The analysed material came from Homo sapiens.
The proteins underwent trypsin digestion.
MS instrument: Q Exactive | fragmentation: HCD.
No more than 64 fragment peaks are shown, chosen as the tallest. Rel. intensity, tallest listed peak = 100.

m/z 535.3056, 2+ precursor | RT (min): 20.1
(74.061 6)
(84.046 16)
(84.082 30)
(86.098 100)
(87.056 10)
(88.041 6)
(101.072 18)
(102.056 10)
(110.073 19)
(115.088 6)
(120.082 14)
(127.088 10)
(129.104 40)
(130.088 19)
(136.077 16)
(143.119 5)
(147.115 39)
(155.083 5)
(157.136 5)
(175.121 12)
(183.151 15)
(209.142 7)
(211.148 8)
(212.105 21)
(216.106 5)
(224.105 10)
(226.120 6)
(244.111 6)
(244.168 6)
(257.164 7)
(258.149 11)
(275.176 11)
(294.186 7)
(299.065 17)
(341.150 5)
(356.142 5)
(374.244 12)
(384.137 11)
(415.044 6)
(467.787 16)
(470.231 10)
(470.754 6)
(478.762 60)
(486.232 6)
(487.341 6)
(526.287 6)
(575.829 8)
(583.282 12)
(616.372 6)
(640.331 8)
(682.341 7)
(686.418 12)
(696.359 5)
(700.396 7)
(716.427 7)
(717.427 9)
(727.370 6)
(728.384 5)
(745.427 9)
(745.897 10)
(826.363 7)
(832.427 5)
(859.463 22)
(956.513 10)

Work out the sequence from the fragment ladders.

The precursor ion at m/z 535.3056 carries charge 2+, so its neutral mass is 1068.597 Da.

y-ion ladder, read starting at the C-terminus, from H2O plus a proton (19.018):
y1 147.115: +128.097 = K
y2 275.176: +128.061 = Q
y3 374.244: +99.068 = V
y5 616.372: +242.128 = a gap that fits E + L/I, or K + N (order open)
y6 745.427: +129.055 = E
y7 859.463: +114.036 = N
y8 956.513: +97.050 = P
MH+ exceeds the last y ion by 113.09, corresponding to L/I

b ladder, read from the N-terminal end, beginning with a proton (1.007):
b2 211.148: +210.141 = a gap that fits L/I + P (order open)
b(n) 583.282: +372.134 = a gap (residues unknown)
b(n) 696.359: +113.077 = L/I
What remains between the final b ion and the whole peptide (MH+, less water)? 355.23 = a gap (residues unknown)

The complement of y 616.372 lies 129.04 from b 583.282: E

Spectrum assigned to LPNEEIVQK (calc. 1068.582 Da). These steps cannot tell L from I.

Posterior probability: 99%
Peak labels: 84.046 is E-H2O immonium; 84.082 is K-NH3 immonium; 86.098 is L/I immonium; 87.056 is N immonium; 101.072 is Q immonium; 102.056 is E immonium; 129.104 is y1-H2O; 130.088 is y1-NH3; 147.115 is y1; 183.151 is a2; 211.148 is b2; 212.105 is int(PN); 244.168 is y4++; 257.164 is y2-H2O; 258.149 is y2-NH3; 275.176 is y2; 341.150 is int(PNE); 374.244 is y3; 478.762 is y8++; 526.287 is p-H2O++; 583.282 is b5; 616.372 is y5; 696.359 is b6; 728.384 is y6-NH3; 745.427 is y6; 859.463 is y7; 956.513 is y8